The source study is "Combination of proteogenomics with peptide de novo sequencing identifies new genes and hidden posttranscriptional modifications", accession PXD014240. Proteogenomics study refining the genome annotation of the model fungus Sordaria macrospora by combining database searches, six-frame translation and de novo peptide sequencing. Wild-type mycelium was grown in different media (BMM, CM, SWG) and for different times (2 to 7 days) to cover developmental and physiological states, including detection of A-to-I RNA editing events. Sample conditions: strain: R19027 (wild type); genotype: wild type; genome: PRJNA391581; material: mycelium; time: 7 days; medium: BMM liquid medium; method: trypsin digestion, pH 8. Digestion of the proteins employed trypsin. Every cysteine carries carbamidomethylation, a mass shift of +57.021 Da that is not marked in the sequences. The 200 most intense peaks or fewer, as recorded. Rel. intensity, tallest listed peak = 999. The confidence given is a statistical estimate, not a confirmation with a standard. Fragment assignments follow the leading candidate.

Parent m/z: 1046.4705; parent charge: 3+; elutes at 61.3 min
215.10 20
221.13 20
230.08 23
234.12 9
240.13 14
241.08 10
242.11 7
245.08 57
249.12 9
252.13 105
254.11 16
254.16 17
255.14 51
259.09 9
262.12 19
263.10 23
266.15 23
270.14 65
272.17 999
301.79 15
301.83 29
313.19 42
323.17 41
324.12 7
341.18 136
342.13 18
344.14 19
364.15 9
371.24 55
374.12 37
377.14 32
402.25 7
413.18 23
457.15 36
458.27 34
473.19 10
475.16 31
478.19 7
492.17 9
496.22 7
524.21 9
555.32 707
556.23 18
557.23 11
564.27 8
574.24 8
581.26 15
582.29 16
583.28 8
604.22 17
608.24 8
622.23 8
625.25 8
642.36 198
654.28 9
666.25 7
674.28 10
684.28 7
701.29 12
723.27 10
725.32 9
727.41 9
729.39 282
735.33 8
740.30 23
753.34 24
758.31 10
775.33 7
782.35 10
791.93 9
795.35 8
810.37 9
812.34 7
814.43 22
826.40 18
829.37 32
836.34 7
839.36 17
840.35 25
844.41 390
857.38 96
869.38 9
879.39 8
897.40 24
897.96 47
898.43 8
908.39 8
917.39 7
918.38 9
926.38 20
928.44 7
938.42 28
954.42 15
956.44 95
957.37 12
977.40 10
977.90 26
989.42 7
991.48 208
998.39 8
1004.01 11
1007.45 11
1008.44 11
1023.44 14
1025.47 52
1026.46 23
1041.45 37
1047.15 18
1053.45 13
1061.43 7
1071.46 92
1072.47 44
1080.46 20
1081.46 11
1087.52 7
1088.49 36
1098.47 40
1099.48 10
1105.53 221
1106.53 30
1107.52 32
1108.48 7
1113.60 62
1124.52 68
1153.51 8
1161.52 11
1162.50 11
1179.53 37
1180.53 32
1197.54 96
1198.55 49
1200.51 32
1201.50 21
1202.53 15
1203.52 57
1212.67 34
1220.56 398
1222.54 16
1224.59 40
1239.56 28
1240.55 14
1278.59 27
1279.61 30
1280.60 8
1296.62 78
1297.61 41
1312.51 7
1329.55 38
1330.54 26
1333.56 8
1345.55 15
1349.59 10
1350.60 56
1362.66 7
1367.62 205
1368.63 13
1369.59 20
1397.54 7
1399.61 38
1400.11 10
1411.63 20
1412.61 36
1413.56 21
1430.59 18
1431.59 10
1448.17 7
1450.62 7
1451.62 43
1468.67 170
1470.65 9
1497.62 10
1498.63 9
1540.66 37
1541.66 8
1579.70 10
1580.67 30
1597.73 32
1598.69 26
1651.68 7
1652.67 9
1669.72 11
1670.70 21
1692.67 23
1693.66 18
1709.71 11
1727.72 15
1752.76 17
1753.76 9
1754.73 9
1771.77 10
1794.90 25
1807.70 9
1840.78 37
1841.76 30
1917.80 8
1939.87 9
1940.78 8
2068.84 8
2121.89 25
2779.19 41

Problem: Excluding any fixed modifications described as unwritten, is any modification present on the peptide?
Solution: None to report.

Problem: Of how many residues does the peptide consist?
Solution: Residues: 32.

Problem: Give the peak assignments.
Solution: 272.17 (y(2)); 371.24 (y(3)); 458.27 (y(4)); 555.32 (y(5)); 642.36 (y(6)); 729.39 (y(7)); 844.41 (y(8)); 991.48 (y(9)); 1105.53 (y(10)); 1220.56 (y(11)); 1367.62 (y(12)); 1468.67 (y(13)); 1597.73 (y(14)); 1350.60 (y(27) 2+); 270.14 (b(3)); 341.18 (b(4)); 582.29 (b(7)); 753.34 (b(9)); 810.37 (b(10)); 897.40 (b(11)); 954.42 (b(12)); 1041.45 (b(13)); 1098.47 (b(14)); 1197.54 (b(15)); 1296.62 (b(16)); 1411.63 (b(17)); 1540.66 (b(18)); 1669.72 (b(19)); 254.16 (y(2)-H2O); 255.14 (y(2)-NH3); 221.13 (y(4)-NH3 2+); 826.40 (y(8)-H2O); 1087.52 (y(10)-H2O); 1088.49 (y(10)-NH3); 1202.53 (y(11)-H2O); 1203.52 (y(11)-NH3); 1349.59 (y(12)-H2O); 1451.62 (y(13)-NH3); 1579.70 (y(14)-H2O); 1580.67 (y(14)-NH3); 1709.71 (y(15)-NH3); 2779.19 (y(28)-H2O); 252.13 (b(3)-H2O); 323.17 (b(4)-H2O); 564.27 (b(7)-H2O); 735.33 (b(9)-H2O); 879.39 (b(11)-H2O); 1023.44 (b(13)-H2O); 1080.46 (b(14)-H2O); 1179.53 (b(15)-H2O); 1278.59 (b(16)-H2O); 1279.61 (b(16)-NH3); 1752.76 (b(20)-H2O); 313.19 (a(4)); 230.08 (DN internal); 234.12 (NF-CO internal); 241.08 (EE-H2O internal); 242.11 (PGS internal); 245.08 (DE internal); 249.12 (TF internal); 259.09 (EE internal); 262.12 (NF internal); 263.10 (FD internal); 266.15 (PAP internal); 344.14 (VDE internal); 364.15 (TFD internal); 374.12 (DEE internal); 377.14 (FDN internal); 413.18 (PGSGN internal); 473.19 (VDEE internal); 475.16 (DEET internal); 478.19 (TFDN internal); 492.17 (DNFD internal); 524.21 (FDNF internal); 1106.53 (y(10) iso1); 1368.63 (y(12) iso1); 1541.66 (b(18) iso1); 1753.76 (b(20)-H2O iso1)

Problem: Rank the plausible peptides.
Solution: ATPAPGSGNGSGSGVVDEETFDNFDSSPSVPR (0.99)

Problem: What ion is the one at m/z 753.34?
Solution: The signal at m/z 753.34 corresponds to b(9), namely the first 9 residues (ATPAPGSGN), charge 1+.

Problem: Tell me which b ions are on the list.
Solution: b3, b4, b7, b9, b10, b11, b12, b13, b14, b15, b16, b17, b18 and b19.

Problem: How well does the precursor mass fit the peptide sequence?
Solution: The theoretical m/z is 1046.4692, which gives an error of +1.3 ppm.